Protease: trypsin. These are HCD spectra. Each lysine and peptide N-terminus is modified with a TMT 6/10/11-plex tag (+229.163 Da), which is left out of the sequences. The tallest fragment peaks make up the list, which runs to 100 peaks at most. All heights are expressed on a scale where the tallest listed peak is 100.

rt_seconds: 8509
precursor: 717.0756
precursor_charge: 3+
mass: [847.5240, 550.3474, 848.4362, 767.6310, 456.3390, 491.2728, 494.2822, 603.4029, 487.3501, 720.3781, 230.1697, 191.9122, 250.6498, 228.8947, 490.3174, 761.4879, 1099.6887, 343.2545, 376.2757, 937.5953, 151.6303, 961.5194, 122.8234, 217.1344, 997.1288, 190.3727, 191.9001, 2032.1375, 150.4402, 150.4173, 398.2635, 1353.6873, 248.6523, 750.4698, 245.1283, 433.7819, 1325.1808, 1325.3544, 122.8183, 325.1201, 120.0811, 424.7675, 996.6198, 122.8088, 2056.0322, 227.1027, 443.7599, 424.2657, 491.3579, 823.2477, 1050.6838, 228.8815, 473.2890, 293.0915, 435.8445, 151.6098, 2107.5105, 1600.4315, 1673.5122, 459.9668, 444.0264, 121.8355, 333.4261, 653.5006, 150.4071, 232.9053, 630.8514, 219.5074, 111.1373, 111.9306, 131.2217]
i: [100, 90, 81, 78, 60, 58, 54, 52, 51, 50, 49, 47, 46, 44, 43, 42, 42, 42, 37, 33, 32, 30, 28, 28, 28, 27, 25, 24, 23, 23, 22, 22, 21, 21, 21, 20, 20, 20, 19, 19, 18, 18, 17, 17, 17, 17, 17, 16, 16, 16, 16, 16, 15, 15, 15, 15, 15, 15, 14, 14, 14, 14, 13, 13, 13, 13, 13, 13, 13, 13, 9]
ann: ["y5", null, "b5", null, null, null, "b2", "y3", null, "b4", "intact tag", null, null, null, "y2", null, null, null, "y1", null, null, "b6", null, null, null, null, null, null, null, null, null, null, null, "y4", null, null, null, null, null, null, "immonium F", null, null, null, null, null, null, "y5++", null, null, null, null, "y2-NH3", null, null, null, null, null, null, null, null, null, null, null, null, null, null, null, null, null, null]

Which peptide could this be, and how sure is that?
  YTPEQILNNPFLNK 99%

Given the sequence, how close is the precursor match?
Theory gives m/z 717.0734; the error is then +3.0 ppm.

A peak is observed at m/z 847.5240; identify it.
The identity of the m/z 847.5240 peak is y5: the last 5 residues (PFLNK), charge 1+.

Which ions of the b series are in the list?
b2, b4, b5 and b6.